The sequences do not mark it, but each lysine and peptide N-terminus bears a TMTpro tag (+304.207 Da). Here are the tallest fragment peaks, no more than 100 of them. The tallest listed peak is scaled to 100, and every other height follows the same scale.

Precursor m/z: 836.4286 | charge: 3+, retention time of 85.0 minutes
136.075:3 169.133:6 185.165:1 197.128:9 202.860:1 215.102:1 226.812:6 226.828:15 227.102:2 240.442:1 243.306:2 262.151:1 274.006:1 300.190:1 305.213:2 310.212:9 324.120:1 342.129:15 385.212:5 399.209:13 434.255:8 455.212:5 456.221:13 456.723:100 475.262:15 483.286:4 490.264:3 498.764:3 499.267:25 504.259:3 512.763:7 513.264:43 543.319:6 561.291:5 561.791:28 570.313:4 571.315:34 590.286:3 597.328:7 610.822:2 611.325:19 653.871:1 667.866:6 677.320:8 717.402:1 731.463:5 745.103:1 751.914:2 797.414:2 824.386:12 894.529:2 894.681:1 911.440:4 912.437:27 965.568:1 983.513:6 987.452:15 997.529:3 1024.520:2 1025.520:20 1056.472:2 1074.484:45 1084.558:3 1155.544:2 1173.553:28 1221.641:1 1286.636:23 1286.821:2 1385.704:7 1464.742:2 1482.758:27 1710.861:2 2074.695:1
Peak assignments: y2 +SR at 262.151 | y4 +NV at 475.262 | y5 +D at 590.286 | y6 +S at 677.320 | y7 +F at 824.386 | y8 +Y at 987.452 | y9 +S at 1074.484 | y10 +V at 1173.553 | y11 +L at 1286.636 | y12 +V at 1385.704 | y13 +P at 1482.758 | y15 +DI at 1710.861 | b1 +E at 434.255 | b2 +H at 571.315 | b4 +PE at 797.414 | b4^2 at 399.209 | b5 +D at 912.437 | b5^2 at 456.723 | b6 +I at 1025.520 | b6^2 at 513.264 | b7^2 +P at 561.791 | b8 +V at 1221.641 | b8^2 at 611.325 | b9^2 +L at 667.866 | b10^2 +V at 717.402 | y9-18 at 1056.472 | y10-18 at 1155.544 | y13-18 at 1464.742 | b6-18^2 at 504.259 | b11-18^2 at 751.914 | a2 at 543.319 | a6 at 997.529 | int(PV-28) at 169.133 | int(PV) at 197.128 | int(PE) at 227.102 | int(LVS) at 300.190 | int(IPV) at 310.212 | int(PED-18) at 324.120 | int(PED) at 342.129 | int(PEDI) at 455.212 | immonium Y at 136.075 | whole tag at 305.213
Matches:
1. EHPEDIPVLVSYFSDNVSR - 99%
Modified residues: only the fixed ones
Molecular formula: C106[13C]7H172N26[15N]2O36
Calculated monoisotopic mass: 2506.2665 Da
Mass error: -1.0 ppm
Explained intensity: 80%
Backbone bonds with an ion: 15 of 18
Source protein: Nitrogen assimilation regulatory protein NtrX (ntrX, Q6MIW1)
Residues: 317-335
Precursor neutral mass: 2506.264 Da

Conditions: This sample is of Bdellovibrio bacteriovorus HD100 origin. Cell pellets boiled in SDS/DTT, SP3 cleanup, trypsin digestion, TMTpro 18-plex labelling with pooled reference, high-pH reversed-phase prefractionation into 9 pools, nano-LC C18 DDA on Orbitrap with HCD. Digestion of the proteins employed trypsin. Acquired on Orbitrap Fusion Lumos.